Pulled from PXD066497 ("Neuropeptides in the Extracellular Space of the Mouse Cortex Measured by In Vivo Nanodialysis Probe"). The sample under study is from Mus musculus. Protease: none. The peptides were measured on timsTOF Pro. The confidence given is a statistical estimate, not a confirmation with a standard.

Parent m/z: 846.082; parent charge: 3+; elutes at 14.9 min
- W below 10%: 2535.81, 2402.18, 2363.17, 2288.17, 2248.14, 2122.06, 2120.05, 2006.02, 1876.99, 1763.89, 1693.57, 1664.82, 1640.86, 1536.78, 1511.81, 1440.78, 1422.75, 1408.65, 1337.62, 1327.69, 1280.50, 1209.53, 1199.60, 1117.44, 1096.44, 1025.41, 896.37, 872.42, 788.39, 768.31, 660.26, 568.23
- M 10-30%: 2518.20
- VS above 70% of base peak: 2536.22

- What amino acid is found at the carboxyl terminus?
  D, aspartate.

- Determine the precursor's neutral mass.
  The m/z less the proton mass (1.00728), all multiplied by 3, is 2535.224 Da.

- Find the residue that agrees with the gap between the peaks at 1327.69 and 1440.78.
  A gap of 113.09 fits leucine or isoleucine (L/I), residue mass 113.08.

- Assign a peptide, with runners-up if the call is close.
  [+42.0106]-MDKNELVQKAKLAEQAERYDD
Est. probability: 0.99

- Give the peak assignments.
  568.23: y(4), 660.26: b(5), 768.31: y(6), 788.39: y(20)(3+), 872.42: b(7), 896.37: y(7), 1025.41: y(8), 1096.44: y(9), 1199.60: b(10), 1209.53: y(10), 1327.69: b(11), 1337.62: y(11), 1408.65: y(12), 1422.75: b(12)-H2O, 1440.78: b(12), 1511.81: b(13), 1536.78: y(13), 1640.86: b(14), 1664.82: y(14), 1763.89: y(15), 1876.99: y(16), 2006.02: y(17), 2120.05: y(18), 2248.14: y(19), 2288.17: b(19), 2363.17: y(20), 2536.22: parent